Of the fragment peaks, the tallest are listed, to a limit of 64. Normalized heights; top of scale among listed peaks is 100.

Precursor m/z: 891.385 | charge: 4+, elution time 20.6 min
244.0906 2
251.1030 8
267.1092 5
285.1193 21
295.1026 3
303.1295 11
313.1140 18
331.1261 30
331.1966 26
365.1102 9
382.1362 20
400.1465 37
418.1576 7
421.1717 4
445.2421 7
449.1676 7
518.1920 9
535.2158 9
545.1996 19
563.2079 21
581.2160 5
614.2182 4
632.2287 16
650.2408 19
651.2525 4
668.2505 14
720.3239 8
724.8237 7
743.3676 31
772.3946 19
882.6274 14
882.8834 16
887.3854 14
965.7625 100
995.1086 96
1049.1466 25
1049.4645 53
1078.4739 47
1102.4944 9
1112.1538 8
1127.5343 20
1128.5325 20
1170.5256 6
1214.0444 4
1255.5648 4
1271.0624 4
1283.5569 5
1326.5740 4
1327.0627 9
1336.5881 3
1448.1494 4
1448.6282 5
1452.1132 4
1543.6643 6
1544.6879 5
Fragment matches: {"331.1966": "y3 +PSK", "445.2421": "y4 +N", "743.3676": "y7 +PSN", "1255.5648": "y12", "1543.6643": "y15 +SSN", "1170.5256": "y22^2+", "1214.0444": "y23^2+ +S", "1271.0624": "y24^2+ +N", "1448.1494": "y27^2+ +PQE", "965.7625": "y27^3+", "331.1261": "b4", "418.1576": "b5 +S", "581.2160": "b6 +Y", "668.2505": "b7 +S", "1326.5740": "y25-H2O^2+", "1327.0627": "y25-NH3^2+", "313.1140": "b4-H2O", "400.1465": "b5-H2O", "563.2079": "b6-H2O", "650.2408": "b7-H2O", "303.1295": "a4", "244.0906": "internal EN", "251.1030": "internal SY"}
Call: DGGTSYSPQENSHNHSALHSSNSHSSNPSNNPSK - fairly confident
Elemental formula: C142H212N50O59 | Monoisotopic mass: 3561.5126 Da | Bond coverage: 12 of 33 | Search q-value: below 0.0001 | Source protein: WW domain-containing adapter protein with coiled-coil (Wac, Q924H7) | Protein positions: 90-123

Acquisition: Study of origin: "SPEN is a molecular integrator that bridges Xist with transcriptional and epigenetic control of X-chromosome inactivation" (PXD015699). Organism of origin: Mus musculus. Sample details: material: nuclear extract; extract: GFP-trap immunoprecipitate. For digestion, trypsin was used. The fragmentation method was HCD, and the measurements were made on Q Exactive HF-X.